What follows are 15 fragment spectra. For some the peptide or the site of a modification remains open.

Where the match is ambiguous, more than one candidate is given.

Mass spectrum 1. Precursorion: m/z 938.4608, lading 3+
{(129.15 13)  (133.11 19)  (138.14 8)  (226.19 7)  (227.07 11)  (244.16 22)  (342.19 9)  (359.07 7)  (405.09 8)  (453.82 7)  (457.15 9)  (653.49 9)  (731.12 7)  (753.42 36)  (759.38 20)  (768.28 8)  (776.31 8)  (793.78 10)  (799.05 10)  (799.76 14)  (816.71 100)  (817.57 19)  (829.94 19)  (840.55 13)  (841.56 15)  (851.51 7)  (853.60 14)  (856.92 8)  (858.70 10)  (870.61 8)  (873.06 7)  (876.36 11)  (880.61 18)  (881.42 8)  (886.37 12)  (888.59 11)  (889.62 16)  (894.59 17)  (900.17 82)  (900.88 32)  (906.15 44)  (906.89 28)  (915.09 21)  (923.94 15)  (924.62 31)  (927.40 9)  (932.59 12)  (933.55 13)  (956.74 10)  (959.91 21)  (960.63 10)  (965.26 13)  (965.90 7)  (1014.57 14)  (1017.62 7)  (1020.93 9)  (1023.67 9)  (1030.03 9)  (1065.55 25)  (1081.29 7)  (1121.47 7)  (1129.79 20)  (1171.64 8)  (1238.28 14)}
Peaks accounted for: -
Likeliest peptide: unassigned
Observed mass: 2812.361 Da

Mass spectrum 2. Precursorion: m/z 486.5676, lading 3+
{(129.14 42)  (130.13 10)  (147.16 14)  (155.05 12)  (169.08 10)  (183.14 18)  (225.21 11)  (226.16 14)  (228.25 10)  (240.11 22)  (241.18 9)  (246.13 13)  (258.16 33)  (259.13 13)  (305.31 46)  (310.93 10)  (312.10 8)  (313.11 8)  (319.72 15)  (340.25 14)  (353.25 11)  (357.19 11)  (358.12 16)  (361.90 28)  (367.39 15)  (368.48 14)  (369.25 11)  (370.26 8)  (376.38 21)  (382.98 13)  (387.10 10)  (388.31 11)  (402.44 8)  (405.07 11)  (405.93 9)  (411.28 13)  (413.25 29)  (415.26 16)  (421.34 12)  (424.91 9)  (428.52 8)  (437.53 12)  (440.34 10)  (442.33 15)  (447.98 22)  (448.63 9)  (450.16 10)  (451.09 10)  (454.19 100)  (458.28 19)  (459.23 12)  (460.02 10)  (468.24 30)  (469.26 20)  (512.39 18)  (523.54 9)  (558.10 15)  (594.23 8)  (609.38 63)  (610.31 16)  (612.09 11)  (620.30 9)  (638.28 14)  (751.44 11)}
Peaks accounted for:
- 413.25: y3
- 512.39: y4
- 609.38: y5
- 305.31: y5++
- 361.90: y6++
- 225.21: b2
- 523.54: b9++
- 258.16: y2-H2O
- 319.72: b6-H3PO4++
- 376.38: b7-H3PO4++
- 610.31: y5 iso1
Likeliest peptide: HSTKS[Phospho]DLPVHTR
Probability correct: 0.50
Runners-up: HST[Phospho]KSDLPVHTR (prob. 0.45)
The site of the modification is ambiguous.
Protein match: Centrosomal protein of 170 kDa protein B (CEP170B, Q9Y4F5) | Organism: Homo sapiens | Observed mass: 1456.681 Da

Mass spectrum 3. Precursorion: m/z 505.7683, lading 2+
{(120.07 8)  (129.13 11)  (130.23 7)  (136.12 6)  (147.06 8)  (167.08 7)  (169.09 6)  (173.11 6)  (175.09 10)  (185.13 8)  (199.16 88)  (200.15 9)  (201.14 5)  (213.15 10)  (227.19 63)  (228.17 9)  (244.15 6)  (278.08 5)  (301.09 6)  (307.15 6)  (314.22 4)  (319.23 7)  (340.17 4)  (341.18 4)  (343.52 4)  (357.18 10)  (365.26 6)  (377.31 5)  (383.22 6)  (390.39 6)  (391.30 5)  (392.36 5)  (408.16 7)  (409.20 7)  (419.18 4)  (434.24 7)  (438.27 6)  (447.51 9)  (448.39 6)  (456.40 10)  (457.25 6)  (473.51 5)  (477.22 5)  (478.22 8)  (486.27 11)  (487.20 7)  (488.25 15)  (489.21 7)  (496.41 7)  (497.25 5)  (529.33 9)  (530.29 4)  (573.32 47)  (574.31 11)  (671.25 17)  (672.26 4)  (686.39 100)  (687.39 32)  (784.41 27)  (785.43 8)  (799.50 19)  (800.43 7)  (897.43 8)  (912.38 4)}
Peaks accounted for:
- 147.06: y1
- 488.25: y4
- 784.41: y6
- 897.43: y7
- 227.19: b2
- 129.13: y1-H2O
- 357.18: y3-NH3
- 686.39: y6-H3PO4
- 799.50: y7-H3PO4
- 199.16: a2
- 687.39: y6-H3PO4 iso1
- 785.43: y6 iso1
- 800.43: y7-H3PO4 iso1
Likeliest peptide: IIES[Phospho]NKVK
Probability correct: 0.90
Runners-up: none
Modified residues: phosphorylation on S4 | Theoretical neutral mass: 1009.5209 Da | Explained intensity: 51% | Protein match: Alpha-methylacyl-CoA racemase (AMACR, Q9UHK6) | Organism: Homo sapiens | Observed mass: 1009.522 Da | Order not fixed by the main ion series: E3-S4, N5-V7

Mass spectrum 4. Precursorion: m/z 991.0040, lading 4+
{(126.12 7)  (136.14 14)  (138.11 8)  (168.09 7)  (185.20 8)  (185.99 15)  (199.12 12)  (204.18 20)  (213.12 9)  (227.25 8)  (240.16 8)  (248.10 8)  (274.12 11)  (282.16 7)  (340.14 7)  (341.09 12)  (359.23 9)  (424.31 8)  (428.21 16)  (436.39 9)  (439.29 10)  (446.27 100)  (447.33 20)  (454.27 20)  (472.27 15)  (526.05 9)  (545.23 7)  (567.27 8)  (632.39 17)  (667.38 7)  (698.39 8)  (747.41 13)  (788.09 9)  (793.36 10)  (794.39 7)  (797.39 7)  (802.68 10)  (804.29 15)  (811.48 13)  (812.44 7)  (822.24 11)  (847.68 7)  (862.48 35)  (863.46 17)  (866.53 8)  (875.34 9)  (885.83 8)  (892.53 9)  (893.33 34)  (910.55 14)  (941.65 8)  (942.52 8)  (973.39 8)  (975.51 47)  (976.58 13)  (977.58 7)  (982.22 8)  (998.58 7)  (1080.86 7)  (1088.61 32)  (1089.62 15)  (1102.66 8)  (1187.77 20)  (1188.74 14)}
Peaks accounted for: -
Likeliest peptide: unknown
Observed mass: 3959.987 Da

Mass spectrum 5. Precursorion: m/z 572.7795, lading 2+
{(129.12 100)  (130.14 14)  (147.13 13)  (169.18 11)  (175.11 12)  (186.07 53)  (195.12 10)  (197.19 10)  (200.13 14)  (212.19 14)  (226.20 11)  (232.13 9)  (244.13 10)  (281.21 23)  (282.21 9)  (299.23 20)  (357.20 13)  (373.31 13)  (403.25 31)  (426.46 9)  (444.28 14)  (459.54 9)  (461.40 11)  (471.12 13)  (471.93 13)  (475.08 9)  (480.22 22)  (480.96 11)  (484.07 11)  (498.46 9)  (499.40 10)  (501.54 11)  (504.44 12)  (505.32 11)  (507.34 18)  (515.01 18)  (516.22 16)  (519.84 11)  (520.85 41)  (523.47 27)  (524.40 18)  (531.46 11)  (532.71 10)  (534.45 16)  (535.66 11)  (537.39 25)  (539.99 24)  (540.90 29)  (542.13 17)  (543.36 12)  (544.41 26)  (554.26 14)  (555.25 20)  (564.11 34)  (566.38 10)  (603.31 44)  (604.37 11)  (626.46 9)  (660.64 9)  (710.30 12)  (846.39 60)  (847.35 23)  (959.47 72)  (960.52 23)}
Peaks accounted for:
- 175.11: y1
- 232.13: y2
- 403.25: y4
- 603.31: y6
- 846.39: y7
- 959.47: y8
- 480.22: y8++
- 544.41: y9++
- 186.07: b2
- 299.23: b3
- 169.18: b2-NH3
- 281.21: b3-H2O
- 564.11: precursor-H2O++
- 604.37: y6 iso1
- 847.35: y7 iso1
- 960.52: y8 iso1
Likeliest peptide: GKLY[Phospho]SLGNGR
Probability correct: 0.95
Runners-up: none
Modified residues: phosphorylation on Y4 | Theoretical neutral mass: 1143.5438 Da | Explained intensity: 38% | Protein match: 2',3'-cyclic-nucleotide 3'-phosphodiesterase (CNP, P09543) | Organism: Homo sapiens | Observed mass: 1143.544 Da | Order not fixed by the main ion series: S5-L6, G7-N8

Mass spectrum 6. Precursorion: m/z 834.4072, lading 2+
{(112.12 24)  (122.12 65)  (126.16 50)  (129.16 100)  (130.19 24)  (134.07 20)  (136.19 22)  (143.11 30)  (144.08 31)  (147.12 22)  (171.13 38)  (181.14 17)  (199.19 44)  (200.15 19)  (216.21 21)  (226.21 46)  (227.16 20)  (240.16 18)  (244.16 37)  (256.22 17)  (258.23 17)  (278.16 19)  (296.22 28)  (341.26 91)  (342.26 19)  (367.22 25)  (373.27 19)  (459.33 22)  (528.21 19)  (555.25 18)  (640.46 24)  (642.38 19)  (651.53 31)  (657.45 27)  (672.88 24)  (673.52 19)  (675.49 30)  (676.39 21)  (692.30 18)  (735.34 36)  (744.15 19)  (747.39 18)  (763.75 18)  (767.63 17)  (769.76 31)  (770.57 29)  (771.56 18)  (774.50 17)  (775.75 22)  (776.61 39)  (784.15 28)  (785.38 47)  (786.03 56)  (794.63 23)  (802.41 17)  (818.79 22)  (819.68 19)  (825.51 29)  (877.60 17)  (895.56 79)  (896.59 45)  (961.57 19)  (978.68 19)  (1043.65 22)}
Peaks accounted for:
- 147.12: y1
- 244.16: y2
- 341.26: y3
- 895.56: y9
- 651.53: y12++
- 784.15: y15++
- 199.19: b2
- 296.22: b3
- 367.22: b4
- 129.16: y1-H2O
- 226.21: y2-H2O
- 181.14: b2-H2O
- 278.16: b3-H2O
- 675.49: b7-H3PO4
- 1043.65: b11-H3PO4
- 171.13: a2
- 735.34: y14++ or y15-H3PO4++
- 785.38: precursor-H3PO4++
- 825.51: precursor-H2O++
- 896.59: y9 iso1
Likeliest peptide: TPPAPKT[Phospho]PPSSGEPPK
Probability correct: 0.95
Runners-up: none
Modified residues: phosphorylation on T7 | Theoretical neutral mass: 1666.7968 Da | Explained intensity: 44% | Protein match: Microtubule-associated protein tau (MAPT, P10636) | Organism: Homo sapiens | Observed mass: 1666.800 Da | Order not fixed by the main ion series: P5-T7, P8-E13

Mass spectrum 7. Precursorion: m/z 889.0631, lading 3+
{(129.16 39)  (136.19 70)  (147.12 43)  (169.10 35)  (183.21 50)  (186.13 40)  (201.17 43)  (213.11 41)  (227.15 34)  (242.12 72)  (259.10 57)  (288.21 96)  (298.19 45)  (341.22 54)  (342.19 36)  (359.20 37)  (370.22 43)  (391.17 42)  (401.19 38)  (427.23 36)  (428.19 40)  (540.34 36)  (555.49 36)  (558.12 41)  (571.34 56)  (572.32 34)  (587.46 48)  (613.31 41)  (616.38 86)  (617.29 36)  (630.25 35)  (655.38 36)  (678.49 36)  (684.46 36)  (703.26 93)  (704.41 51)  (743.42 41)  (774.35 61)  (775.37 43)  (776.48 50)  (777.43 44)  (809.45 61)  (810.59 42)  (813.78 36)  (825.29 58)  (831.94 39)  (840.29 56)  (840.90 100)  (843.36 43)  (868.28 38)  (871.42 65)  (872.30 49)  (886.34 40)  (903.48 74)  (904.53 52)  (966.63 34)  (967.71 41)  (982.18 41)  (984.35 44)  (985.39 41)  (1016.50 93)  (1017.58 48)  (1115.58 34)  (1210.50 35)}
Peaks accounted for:
- 147.12: y1
- 391.17: y3
- 616.38: y5
- 703.26: y6
- 774.35: y7
- 903.48: y8
- 1016.50: y9
- 1115.58: y10
- 427.23: b4
- 984.35: b9
- 1210.50: b11
- 655.38: b12++
- 825.29: b15++
- 982.18: b18++
- 617.29: y5 iso1
- 704.41: y6 iso1
- 904.53: y8 iso1
- 1017.58: y9 iso1
Likeliest peptide: TTGS[Phospho]PSDEEPEVLQVLEASPQDEK
Probability correct: 0.45
Runners-up: T[Phospho]TGSPSDEEPEVLQVLEASPQDEK (prob. 0.25); TT[Phospho]GSPSDEEPEVLQVLEASPQDEK (prob. 0.20); TTGSPS[Phospho]DEEPEVLQVLEASPQDEK (prob. 0.10)
The site of the modification is ambiguous.
Protein match: Tau-tubulin kinase 2 (TTBK2, Q6IQ55) | Organism: Homo sapiens | Observed mass: 2664.167 Da

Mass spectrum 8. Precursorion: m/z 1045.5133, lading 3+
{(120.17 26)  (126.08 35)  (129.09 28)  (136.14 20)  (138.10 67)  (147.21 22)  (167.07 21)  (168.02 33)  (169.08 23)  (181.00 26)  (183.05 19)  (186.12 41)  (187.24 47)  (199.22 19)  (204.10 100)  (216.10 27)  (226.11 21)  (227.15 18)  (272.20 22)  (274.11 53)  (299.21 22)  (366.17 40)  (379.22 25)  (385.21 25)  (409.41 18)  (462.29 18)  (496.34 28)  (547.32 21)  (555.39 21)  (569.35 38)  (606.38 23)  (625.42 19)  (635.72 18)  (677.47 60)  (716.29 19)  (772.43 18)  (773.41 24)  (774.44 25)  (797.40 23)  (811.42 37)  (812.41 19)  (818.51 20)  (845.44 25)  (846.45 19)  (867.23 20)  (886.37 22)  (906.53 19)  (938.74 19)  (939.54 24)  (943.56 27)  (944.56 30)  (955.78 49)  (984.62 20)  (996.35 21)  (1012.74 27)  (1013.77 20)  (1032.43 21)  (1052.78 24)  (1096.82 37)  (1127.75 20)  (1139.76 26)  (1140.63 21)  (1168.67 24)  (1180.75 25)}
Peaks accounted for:
- 147.21: y1
- 409.41: y3
- 496.34: y4
- 625.42: y5
- 811.42: y6
- 939.54: y7
- 1139.76: y9
- 955.78: y16++
- 1096.82: y19++
- 1180.75: y21++
- 216.10: b2
- 943.56: b9
- 1168.67: b11
- 299.21: b3-H3PO4
- 379.22: b3-H2O
- 606.38: b6-H3PO4
- 677.47: b7-H3PO4
- 774.44: b8-H3PO4
- 1127.75: b12-H3PO4
- 120.17: immonium F
- 136.14: immonium Y
- 812.41: y6 iso1
- 1140.63: y9 iso1
Likeliest peptide: SKT[Phospho]PPLAPAPQGPPEATQFSLQWESYVK
Probability correct: 0.85
Runners-up: S[Phospho]KTPPLAPAPQGPPEATQFSLQWESYVK (prob. 0.15)
The site of the modification is ambiguous.
Modified residues: phosphorylation on T3 | Theoretical neutral mass: 3133.5162 Da | Explained intensity: 35% | Protein match: Adenomatous polyposis coli protein 2 (APC2, O95996) | Organism: Homo sapiens | Observed mass: 3133.518 Da | Order not fixed by the main ion series: S1-K2, T3-A7, P8-A9, P10-Q11, P13-F19, S20-L21, Y26-V27

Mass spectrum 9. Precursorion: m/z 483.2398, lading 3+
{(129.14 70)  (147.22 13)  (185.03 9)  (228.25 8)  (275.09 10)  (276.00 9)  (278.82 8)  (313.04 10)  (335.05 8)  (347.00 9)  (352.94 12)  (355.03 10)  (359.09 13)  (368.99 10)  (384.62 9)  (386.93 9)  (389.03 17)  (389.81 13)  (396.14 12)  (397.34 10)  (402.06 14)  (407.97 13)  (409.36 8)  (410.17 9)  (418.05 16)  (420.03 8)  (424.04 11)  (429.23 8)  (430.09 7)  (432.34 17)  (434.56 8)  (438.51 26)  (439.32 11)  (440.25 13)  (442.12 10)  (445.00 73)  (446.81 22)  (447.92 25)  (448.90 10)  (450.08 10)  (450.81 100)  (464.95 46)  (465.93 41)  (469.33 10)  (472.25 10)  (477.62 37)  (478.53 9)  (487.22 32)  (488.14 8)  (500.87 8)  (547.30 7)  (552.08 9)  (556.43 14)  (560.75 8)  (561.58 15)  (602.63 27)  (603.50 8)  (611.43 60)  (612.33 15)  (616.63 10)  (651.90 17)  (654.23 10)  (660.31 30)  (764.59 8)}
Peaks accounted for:
- 147.22: y1
- 487.22: y4
- 654.23: y5
- 396.14: y6++
- 660.31: y11++
- 359.09: b3
- 129.14: y1-H2O
- 278.82: y5-H3PO4++
- 560.75: y10-H3PO4++
- 611.43: y11-H3PO4++
- 450.81: precursor-H3PO4+++
- 477.62: precursor-H2O+++
- 488.14: y4 iso1
Likeliest peptide: KTEVQAHS[Phospho]PSRK
Probability correct: 0.98
Runners-up: none
Modified residues: phosphorylation on S8 | Theoretical neutral mass: 1446.6980 Da | Explained intensity: 36% | Protein match: Microtubule-associated protein 2 (MAP2, P11137) | Organism: Homo sapiens | Observed mass: 1446.698 Da | Order not fixed by the main ion series: T2-E3, V4-A6, P9-R11

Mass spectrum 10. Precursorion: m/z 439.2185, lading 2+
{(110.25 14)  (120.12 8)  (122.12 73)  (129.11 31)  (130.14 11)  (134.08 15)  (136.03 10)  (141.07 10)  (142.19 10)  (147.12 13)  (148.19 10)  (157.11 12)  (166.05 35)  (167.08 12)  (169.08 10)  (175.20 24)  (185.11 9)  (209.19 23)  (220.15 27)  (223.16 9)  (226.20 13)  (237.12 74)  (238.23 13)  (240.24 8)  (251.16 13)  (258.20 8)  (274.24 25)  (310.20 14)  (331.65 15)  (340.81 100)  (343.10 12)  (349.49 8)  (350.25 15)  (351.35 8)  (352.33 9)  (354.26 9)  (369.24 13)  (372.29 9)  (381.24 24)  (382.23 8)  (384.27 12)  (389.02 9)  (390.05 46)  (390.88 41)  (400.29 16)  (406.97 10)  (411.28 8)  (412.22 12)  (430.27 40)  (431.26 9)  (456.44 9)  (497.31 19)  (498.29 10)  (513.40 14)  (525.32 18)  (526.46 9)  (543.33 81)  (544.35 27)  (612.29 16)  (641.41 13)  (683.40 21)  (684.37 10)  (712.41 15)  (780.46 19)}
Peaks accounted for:
- 175.20: y1
- 274.24: y2
- 641.41: y5
- 237.12: b2
- 350.25: b3
- 157.11: y1-H2O
- 543.33: y5-H3PO4
- 340.81: y6-H3PO4++
- 209.19: a2
- 110.25: immonium H
- 544.35: y5-H3PO4 iso1
Likeliest peptide: VHISS[Phospho]VR
Probability correct: 0.70
Runners-up: VHIS[Phospho]SVR (prob. 0.25)
The site of the modification is ambiguous.
Protein match: Neurofilament light polypeptide (NEFL, P07196) | Organism: Homo sapiens | Observed mass: 876.422 Da

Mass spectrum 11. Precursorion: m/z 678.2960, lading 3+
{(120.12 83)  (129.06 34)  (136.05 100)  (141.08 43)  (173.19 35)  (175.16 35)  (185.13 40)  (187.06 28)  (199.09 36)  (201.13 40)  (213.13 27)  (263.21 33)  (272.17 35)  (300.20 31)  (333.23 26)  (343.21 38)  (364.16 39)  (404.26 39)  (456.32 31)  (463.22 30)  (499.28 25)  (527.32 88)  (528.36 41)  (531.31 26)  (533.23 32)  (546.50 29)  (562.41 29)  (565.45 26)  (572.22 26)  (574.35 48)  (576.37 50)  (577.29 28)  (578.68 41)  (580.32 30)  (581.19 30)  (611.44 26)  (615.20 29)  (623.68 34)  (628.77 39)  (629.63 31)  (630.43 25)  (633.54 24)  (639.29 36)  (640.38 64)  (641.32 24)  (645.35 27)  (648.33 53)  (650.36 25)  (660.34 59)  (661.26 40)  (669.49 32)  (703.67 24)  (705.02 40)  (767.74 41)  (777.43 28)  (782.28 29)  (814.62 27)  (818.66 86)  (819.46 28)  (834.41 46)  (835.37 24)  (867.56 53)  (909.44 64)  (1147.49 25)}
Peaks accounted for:
- 175.16: y1
- 333.23: y3
- 404.26: y4
- 533.23: y5
- 648.33: y6
- 777.43: y7
- 834.41: y8
- 201.13: b2
- 364.16: b3
- 463.22: b4
- 576.37: b5
- 628.77: b11++
- 1147.49: y11-H3PO4
- 173.19: a2
- 136.05: immonium Y
Likeliest peptide: AEYVLIVDS[Phospho]EGEDEAASR
Probability correct: 0.99
Runners-up: none
Modified residues: phosphorylation on S9 | Theoretical neutral mass: 2031.8674 Da | Explained intensity: 25% | Protein match: Muscular LMNA-interacting protein (MLIP, Q5VWP3) | Organism: Homo sapiens | Observed mass: 2031.866 Da | Order not fixed by the main ion series: A1-E2, I6-E10, A16-S17

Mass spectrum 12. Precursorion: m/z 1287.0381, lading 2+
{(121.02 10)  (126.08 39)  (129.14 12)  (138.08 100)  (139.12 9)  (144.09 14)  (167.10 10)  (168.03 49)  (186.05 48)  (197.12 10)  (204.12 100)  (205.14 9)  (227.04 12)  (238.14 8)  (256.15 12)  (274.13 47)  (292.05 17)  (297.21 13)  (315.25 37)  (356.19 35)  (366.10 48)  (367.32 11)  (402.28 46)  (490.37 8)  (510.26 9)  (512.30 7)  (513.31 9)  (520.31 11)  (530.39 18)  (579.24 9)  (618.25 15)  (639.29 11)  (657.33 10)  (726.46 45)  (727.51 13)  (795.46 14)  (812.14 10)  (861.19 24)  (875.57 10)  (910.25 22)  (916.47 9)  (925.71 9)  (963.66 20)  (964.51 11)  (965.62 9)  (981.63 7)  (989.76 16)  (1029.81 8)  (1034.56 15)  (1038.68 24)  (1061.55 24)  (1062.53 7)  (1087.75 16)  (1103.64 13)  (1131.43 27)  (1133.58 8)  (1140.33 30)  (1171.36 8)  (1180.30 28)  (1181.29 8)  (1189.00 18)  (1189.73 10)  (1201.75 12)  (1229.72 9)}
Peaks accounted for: -
Likeliest peptide: none found
Observed mass: 2572.062 Da

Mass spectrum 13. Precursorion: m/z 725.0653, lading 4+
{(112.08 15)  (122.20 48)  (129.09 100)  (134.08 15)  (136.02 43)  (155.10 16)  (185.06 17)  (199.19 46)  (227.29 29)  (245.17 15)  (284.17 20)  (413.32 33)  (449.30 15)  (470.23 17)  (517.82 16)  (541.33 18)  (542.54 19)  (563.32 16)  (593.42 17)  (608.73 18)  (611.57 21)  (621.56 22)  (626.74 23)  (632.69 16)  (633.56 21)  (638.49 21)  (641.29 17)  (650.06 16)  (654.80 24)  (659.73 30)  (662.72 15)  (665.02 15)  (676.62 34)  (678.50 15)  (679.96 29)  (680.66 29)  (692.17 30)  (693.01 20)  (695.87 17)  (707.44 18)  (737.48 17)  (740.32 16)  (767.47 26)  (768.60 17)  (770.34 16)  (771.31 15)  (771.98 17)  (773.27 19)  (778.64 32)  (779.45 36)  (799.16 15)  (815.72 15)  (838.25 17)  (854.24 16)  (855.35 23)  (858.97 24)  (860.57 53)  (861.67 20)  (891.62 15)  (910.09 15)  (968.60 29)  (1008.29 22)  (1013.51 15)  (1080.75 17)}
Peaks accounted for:
- 134.08: y1
- 641.29: y5
- 679.96: y11++
- 737.48: y12++
- 227.29: b2
- 638.49: b6
- 767.47: b7
- 1080.75: b10
- 770.34: b13++
- 245.17: y2-NH3
- 860.57: y14-H3PO4++
- 199.19: a2
- 968.60: y16-H3PO4++ or y8-NH3
- 136.02: immonium Y
Likeliest peptide: LLKPGEEPSEYT[Phospho]DEEDTKDHNKQD
Probability correct: 0.55
Runners-up: LLKPGEEPSEYTDEEDT[Phospho]KDHNKQD (prob. 0.20); LLKPGEEPS[Phospho]EYTDEEDTKDHNKQD (prob. 0.15); LLKPGEEPSEY[Phospho]TDEEDTKDHNKQD (prob. 0.05)
The site of the modification is ambiguous.
Protein match: Membrane-associated progesterone receptor component 2 (PGRMC2, O15173) | Organism: Homo sapiens | Observed mass: 2896.232 Da

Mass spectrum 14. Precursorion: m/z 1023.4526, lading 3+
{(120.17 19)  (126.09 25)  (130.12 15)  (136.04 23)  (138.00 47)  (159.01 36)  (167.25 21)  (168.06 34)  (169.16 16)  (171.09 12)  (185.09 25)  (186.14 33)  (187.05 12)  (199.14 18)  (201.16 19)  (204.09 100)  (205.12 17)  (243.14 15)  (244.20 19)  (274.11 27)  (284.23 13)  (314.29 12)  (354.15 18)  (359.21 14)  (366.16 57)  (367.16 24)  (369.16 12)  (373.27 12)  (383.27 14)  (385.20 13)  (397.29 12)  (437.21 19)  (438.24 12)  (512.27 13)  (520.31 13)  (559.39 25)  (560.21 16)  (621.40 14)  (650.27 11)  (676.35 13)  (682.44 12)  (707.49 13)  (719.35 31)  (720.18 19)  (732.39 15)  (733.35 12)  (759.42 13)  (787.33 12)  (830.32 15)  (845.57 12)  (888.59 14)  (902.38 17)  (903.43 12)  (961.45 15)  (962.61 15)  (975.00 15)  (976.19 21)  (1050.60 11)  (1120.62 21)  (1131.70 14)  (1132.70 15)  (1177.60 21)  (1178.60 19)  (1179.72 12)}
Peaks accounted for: -
Likeliest peptide: no reliable match
Observed mass: 3067.336 Da

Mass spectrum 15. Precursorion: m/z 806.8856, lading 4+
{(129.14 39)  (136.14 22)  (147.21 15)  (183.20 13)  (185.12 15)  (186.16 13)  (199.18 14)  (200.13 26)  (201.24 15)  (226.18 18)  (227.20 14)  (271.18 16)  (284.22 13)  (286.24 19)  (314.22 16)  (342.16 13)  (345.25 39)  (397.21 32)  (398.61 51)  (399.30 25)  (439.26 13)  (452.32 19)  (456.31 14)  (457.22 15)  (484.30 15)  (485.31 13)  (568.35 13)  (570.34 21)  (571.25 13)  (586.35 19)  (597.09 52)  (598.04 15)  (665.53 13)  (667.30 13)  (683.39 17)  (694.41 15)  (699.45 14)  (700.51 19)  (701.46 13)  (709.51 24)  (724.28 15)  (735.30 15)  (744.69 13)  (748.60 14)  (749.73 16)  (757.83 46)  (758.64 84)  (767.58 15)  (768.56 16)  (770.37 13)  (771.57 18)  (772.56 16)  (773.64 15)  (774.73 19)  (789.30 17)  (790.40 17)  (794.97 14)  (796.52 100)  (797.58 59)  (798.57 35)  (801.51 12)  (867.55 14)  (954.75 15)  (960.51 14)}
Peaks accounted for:
- 147.21: y1
- 345.25: y3
- 586.35: y5
- 699.45: y6
- 796.52: y7
- 597.09: y12++
- 794.97: y15++
- 129.14: b2
- 200.13: b3
- 271.18: b4
- 342.16: b5
- 457.22: b6
- 570.34: b7
- 683.39: b8
- 770.37: b9
- 456.31: y4-NH3
- 568.35: y5-H2O
- 439.26: b6-H2O
- 314.22: a5
- 790.40: b17++ or y23+++
- 797.58: y7 iso1
Likeliest peptide: GAAAADLLSSSPESQHGGTQS[Phospho]PGGGQPLLQPTK
Probability correct: 0.55
Runners-up: GAAAADLLSSS[Phospho]PESQHGGTQSPGGGQPLLQPTK (prob. 0.20); GAAAADLLSSSPESQHGGT[Phospho]QSPGGGQPLLQPTK (prob. 0.10); GAAAADLLSSSPES[Phospho]QHGGTQSPGGGQPLLQPTK (prob. 0.10)
The site of the modification is ambiguous.
Protein match: Tyrosine-protein phosphatase non-receptor type 23 (PTPN23, Q9H3S7) | Organism: Homo sapiens | Observed mass: 3223.513 Da

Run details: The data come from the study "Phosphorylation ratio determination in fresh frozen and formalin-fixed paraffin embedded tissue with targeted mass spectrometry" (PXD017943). Species sampled: Homo sapiens. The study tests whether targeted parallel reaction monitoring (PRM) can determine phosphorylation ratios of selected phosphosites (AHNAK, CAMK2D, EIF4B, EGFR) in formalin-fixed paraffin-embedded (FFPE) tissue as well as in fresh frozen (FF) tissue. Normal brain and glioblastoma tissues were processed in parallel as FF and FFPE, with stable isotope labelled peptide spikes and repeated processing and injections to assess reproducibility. Recorded on Orbitrap Fusion Lumos. Expect fragment mass errors of up to 0.5 m/z.